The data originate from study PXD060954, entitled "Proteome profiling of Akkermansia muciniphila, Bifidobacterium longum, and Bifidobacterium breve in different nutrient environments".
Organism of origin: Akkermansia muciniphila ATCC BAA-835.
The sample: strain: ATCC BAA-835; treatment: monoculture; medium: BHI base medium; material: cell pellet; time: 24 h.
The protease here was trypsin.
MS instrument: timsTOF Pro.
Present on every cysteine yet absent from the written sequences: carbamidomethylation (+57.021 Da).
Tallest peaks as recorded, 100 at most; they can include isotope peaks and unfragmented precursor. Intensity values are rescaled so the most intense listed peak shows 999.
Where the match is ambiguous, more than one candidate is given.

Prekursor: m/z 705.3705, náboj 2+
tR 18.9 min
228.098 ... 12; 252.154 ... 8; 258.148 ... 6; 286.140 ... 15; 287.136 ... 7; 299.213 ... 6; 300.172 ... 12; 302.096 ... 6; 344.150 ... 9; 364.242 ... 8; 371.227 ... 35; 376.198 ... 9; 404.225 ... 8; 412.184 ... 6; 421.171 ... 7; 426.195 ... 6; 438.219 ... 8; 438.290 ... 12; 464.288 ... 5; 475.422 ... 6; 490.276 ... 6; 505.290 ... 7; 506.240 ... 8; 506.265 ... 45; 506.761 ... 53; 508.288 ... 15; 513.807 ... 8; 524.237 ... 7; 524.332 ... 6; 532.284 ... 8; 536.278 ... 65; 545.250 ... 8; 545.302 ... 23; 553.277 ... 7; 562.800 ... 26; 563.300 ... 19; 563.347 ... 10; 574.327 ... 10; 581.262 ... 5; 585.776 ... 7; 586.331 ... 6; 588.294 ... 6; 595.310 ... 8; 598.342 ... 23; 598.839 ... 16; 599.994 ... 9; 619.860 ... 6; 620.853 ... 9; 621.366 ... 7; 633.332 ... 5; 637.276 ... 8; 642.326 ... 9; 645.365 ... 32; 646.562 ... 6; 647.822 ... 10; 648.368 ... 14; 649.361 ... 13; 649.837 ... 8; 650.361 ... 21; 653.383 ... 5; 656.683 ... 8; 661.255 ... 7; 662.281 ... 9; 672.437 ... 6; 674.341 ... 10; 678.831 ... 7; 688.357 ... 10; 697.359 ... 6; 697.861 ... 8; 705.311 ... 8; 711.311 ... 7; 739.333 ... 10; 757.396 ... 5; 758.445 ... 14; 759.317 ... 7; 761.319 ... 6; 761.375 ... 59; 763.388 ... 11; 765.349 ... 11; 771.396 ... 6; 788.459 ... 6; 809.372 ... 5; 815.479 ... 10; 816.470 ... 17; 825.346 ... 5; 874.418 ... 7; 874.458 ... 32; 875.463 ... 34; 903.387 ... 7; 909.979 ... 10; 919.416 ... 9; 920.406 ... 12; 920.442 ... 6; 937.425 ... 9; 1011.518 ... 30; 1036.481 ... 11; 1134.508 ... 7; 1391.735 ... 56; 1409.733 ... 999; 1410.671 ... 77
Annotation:
545.302  y5
674.341  y6 +E
761.375  y7 +S
874.458  y8 +I
1011.518  y9 +H
506.265  y9^2
562.800  y10^2 +I
286.140  b3 +DGL
536.278  b5 +IH
649.361  b6 +I
344.150  y3-NH3
258.148  a3
508.288  a5
621.366  a6
1409.733  p
563.300  y10^2 M+1
875.463  y8 M+1
Call: DGLIHISELAEGR [good, 90%]
Modifications: none
Formula: C60H100N18O21
Theoretical neutral mass: 1408.7310 Da
Mass error: -3.3 ppm
Matched intensity: 61%
Bonds covered: 6 of 12
Protein: Polyribonucleotide nucleotidyltransferase (pnp, B2UNA9)
Location: 652-664
Organism: Akkermansia muciniphila
Order not shown by the fragments: D1-L3, L9-R13